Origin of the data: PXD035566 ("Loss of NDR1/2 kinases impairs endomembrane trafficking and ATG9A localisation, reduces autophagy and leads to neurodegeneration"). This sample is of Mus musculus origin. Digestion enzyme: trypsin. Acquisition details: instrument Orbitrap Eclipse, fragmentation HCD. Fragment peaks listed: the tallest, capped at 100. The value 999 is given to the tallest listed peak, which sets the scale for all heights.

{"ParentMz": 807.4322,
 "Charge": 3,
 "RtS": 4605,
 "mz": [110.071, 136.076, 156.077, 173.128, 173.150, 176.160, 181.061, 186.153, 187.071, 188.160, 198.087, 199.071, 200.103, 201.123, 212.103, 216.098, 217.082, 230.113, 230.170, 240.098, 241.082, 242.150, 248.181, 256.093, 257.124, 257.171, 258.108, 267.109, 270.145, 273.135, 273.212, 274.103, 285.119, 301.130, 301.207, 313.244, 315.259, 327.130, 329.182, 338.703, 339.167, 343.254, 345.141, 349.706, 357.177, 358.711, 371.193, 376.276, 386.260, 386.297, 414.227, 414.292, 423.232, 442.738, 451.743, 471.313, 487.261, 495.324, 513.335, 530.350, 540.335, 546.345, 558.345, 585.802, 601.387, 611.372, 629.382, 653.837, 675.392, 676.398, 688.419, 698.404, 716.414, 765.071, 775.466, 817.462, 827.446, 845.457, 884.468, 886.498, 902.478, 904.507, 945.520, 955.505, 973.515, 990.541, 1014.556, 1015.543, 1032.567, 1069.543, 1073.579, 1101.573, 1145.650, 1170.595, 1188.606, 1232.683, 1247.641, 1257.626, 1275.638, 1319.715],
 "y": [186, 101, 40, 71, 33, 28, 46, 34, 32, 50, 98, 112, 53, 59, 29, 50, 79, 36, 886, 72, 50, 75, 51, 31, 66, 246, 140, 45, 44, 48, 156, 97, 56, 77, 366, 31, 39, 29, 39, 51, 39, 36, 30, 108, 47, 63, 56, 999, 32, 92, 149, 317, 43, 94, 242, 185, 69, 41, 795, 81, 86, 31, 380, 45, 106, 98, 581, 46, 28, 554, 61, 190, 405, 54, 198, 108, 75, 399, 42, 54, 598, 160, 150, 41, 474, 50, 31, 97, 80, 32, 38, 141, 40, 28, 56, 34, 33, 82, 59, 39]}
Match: [TMT6plex]-AIGSASEGAQSSLQEVYHK[TMT6plex], probability 0.99
Mods: a TMT 6/10/11-plex tag on the N-terminus and a TMT 6/10/11-plex tag on K19
Chemical formula: C99[13C]8H172N26[15N]2O35
Error: -0.1 ppm
Matched intensity: 87%
Backbone bonds with an ion: 18 of 18
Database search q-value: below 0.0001
Measured neutral mass: 2419.275 Da
Residues the ladder does not order: none
Peak labels: 376.276 (y1), 513.335 (y2), 257.171 (y2^2), 676.398 (y3), 338.703 (y3^2), 775.466 (y4), 904.507 (y5), 1032.567 (y6), 1145.650 (y7), 1232.683 (y8), 1319.715 (y9), 301.207 (b1), 414.292 (b2), 471.313 (b3), 558.345 (b4), 629.382 (b5), 716.414 (b6), 845.457 (b7), 902.478 (b8), 973.515 (b9), 1101.573 (b10), 1188.606 (b11), 1275.638 (b12), 495.324 (y2-H2O), 886.498 (y5-H2O), 1014.556 (y6-H2O), 1015.543 (y6-NH3), 540.335 (b4-H2O), 611.372 (b5-H2O), 698.404 (b6-H2O), 827.446 (b7-H2O), 884.468 (b8-H2O), 955.505 (b9-H2O), 1170.595 (b11-H2O), 1257.626 (b12-H2O), 273.212 (a1), 386.297 (a2), 530.350 (a4), 601.387 (a5), 688.419 (a6), 817.462 (a7), 945.520 (a9), 1073.579 (a10), 1247.641 (a12), 173.128 (int. SL-CO), 187.071 (int. EG), 198.087 (int. QS-H2O), 199.071 (int. SE-H2O), 200.103 (int. AQ), 201.123 (int. SL), 216.098 (int. QS), 217.082 (int. SE), 230.113 (int. QE-CO), 240.098 (int. QE-H2O), 242.150 (int. LQ), 256.093 (int. SEG-H2O), 257.124 (int. GAQ), 258.108 (int. QE), 273.135 (int. YH-CO), 274.103 (int. SEG), 301.130 (int. YH), 329.182 (int. SLQ), 339.167 (int. QEV-H2O), 345.141 (int. ASEG), 357.177 (int. QEV), 371.193 (int. LQE), 110.071 (imm H), 136.076 (imm Y), 230.170 (whole tag)